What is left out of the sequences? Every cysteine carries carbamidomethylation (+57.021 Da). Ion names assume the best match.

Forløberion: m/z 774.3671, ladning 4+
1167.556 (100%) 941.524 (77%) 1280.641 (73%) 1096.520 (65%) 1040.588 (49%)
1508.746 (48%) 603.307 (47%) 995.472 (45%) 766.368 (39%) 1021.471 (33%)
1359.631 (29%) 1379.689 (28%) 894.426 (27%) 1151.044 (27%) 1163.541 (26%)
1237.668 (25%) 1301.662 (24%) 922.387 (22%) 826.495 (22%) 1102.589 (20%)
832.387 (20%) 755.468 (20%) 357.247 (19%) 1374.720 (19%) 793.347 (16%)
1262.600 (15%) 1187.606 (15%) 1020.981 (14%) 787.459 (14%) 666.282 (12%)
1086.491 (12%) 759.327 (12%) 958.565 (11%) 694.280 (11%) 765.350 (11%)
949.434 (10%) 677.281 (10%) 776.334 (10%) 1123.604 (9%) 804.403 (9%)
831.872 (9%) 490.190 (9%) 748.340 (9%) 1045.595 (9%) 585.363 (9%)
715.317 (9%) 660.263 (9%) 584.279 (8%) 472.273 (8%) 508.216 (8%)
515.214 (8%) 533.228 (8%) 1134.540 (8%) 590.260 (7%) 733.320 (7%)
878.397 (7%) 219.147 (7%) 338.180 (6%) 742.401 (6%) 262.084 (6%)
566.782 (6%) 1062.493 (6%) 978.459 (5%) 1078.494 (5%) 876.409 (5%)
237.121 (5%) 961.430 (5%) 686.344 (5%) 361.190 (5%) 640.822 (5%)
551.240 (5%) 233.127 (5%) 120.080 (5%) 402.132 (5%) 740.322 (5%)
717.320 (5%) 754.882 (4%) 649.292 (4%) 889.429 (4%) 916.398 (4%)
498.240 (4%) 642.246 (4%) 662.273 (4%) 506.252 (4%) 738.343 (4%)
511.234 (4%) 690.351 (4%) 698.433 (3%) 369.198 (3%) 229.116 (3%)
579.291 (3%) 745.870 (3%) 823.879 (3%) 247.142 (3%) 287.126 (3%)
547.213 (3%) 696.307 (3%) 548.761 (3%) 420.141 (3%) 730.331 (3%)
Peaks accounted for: 120.080 (Imm-F); 229.116 (int(VE)); 237.121 (a2); 369.198 (y3); 490.190 (int(PYGGD)); 498.240 (y8(2+)); 506.252 (y4); 533.228 (b5-H2O); 547.213 (int(PYGGDG)); 548.761 (y9(2+)); 551.240 (b5); 584.279 (y10(2+)); 590.260 (b6-H2O); 603.307 (y5); 640.822 (y11(2+)); 677.281 (b7-H2O); 690.351 (y12(2+)); 745.870 (y13-H2O(2+)); 754.882 (y13(2+)); 766.368 (y6); 804.403 (y14(2+)); 894.426 (y7); 978.459 (y8-NH3); 995.472 (y8); 1020.981 (y19(2+)); 1078.494 (y9-H2O); 1096.520 (y9); 1151.044 (y21(2+)); 1167.556 (y10); 1280.641 (y11); 1379.689 (y12); 1508.746 (y13)
Call: TYTNAGSVPYGGDGFVEVLATTQYPHGHR
ID confidence: high, 99%
Runners-up: none
PTMs: none; Molecular formula: C138H200N38O44; Monoisotopic mass: 3093.4581 Da; Explained intensity: 44%; Backbone bonds with an ion: 15 of 28; Protein match: glucose-1-phosphate adenylyltransferase (PPAR00522_LOCUS6179, A0A6U0V060); Position in protein: 152-180; Neutral mass: 3093.439 Da
Further peaks fit a co-eluting peptide: FVNM(ox)VDAGIIDPLK [z=2] - 247.142 (b2); 357.247 (y3); 472.273 (y4); 508.216 (b4); 793.347 (b7); 826.495 (y8); 941.524 (y9); 1040.588 (y10); 1301.662 (y12)

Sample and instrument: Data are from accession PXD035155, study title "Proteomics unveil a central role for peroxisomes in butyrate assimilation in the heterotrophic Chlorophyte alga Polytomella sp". Species: Polytomella sp. SAG 198.80. The proteins were cleaved with trypsin. Mass spectrometer used: Q Exactive HF.